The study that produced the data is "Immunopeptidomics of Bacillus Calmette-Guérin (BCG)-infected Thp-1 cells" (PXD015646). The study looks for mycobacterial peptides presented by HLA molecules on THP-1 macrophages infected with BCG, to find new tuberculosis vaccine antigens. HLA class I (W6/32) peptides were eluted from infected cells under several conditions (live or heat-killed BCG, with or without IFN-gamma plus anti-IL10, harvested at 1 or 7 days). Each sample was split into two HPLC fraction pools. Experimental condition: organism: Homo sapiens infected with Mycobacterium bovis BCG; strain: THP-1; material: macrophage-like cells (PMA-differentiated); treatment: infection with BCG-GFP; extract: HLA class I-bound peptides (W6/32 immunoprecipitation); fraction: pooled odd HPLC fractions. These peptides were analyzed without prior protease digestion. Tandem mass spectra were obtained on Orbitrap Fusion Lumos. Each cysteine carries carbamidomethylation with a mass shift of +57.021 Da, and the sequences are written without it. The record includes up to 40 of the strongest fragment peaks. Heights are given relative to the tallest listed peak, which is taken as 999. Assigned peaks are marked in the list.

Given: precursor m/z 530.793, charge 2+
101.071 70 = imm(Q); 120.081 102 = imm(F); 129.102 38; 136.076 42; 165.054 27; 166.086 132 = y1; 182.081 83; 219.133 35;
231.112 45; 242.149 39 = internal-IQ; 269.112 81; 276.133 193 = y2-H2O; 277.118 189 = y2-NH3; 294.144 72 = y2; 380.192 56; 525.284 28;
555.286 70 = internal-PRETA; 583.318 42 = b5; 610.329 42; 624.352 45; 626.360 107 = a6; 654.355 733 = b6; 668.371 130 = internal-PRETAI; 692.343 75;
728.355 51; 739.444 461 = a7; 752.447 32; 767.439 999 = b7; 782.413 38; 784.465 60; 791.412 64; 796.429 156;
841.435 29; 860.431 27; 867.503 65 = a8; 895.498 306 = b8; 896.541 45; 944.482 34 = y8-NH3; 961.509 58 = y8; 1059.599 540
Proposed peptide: VPRETAIQF 99%
PTMs: none
Elemental formula: C48H77N13O14
Monoisotopic mass: 1059.5713 Da
Backbone bonds with an ion: 5 of 8
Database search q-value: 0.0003
Protein: Small RNA 2'-O-methyltransferase (HENMT1, Q5T8I9)
Protein positions: 19-27
Observed mass: 1059.571 Da
Order not fixed by the main ion series: P2-T5